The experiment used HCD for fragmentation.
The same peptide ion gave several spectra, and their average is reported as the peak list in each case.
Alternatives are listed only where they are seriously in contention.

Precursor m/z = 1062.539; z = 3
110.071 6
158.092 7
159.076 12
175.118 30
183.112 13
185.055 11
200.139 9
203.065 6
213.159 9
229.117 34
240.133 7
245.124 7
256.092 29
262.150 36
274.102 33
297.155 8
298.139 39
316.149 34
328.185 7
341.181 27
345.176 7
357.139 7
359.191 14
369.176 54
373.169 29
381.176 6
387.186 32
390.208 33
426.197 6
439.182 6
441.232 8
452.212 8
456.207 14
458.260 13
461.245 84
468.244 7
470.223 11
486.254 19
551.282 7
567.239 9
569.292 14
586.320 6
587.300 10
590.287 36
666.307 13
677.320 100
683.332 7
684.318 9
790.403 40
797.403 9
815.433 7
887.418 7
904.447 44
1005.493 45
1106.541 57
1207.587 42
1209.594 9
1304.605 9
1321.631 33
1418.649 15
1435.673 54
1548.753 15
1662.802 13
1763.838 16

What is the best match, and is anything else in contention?
SSLGAIQNR(+10)LDSAVTNLNNTTTNLSEAQSR [95%]

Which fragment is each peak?
175.12 [y1], 262.15 [y2], 390.21 [y3], 461.25 [y4], 590.29 [y5], 677.32 [y6], 790.40 [y7], 904.45 [y8], 1005.49 [y9], 1106.54 [y10], 1207.59 [y11], 1321.63 [y12], 1435.67 [y13], 1548.75 [y14], 1662.80 [y15], 1763.84 [y16], 345.18 [b4], 158.09 [y1-NH3], 245.12 [y2-NH3], 887.42 [y8-NH3], 1304.61 [y12-NH3], 1418.65 [y13-NH3], 159.08 [int SA], 185.06 [int DS-H2O], 203.07 [int DS], 229.12 [int LD], 256.09 [int DSA-H2O], 274.10 [int DSA], 298.14 [int LDS-H2O], 316.15 [int LDS], 359.19 [int SAVT], 373.17 [int DSAV], 387.19 [int LDSA]

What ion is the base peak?
m/z 677.320, ion y6, the last 6 residues (SEAQSR), charge 1+.